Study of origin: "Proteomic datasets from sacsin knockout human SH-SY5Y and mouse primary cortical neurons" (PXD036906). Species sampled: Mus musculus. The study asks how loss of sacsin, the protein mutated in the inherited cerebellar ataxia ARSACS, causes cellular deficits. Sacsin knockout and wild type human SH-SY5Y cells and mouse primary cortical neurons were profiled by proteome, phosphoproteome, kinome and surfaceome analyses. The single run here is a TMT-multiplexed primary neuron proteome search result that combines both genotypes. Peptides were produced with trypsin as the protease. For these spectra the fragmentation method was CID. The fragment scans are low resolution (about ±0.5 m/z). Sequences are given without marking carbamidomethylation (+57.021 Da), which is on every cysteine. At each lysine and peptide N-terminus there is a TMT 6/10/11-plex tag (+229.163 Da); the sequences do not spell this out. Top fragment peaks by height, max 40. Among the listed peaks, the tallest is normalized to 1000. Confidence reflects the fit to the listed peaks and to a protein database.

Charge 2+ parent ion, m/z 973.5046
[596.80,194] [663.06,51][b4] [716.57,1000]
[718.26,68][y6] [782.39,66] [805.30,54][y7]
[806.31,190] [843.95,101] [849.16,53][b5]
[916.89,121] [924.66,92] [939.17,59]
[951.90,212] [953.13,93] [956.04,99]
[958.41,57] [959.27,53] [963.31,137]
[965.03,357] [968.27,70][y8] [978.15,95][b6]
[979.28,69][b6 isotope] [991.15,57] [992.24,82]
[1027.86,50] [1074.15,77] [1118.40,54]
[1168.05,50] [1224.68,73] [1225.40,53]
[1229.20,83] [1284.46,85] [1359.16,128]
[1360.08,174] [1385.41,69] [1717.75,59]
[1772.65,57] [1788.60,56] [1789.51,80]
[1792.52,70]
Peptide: GFQTWEYSPVYAIR, probability 0.90
Mods: only the fixed ones | Formula: C90[13C]4H133N20[15N]O24 | Theoretical neutral mass: 1944.9937 Da | Precursor mass error: +0.5 ppm | Cleavages seen: 5 of 13 | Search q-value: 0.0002 | Species: Mus musculus | Measured neutral mass: 1944.995 Da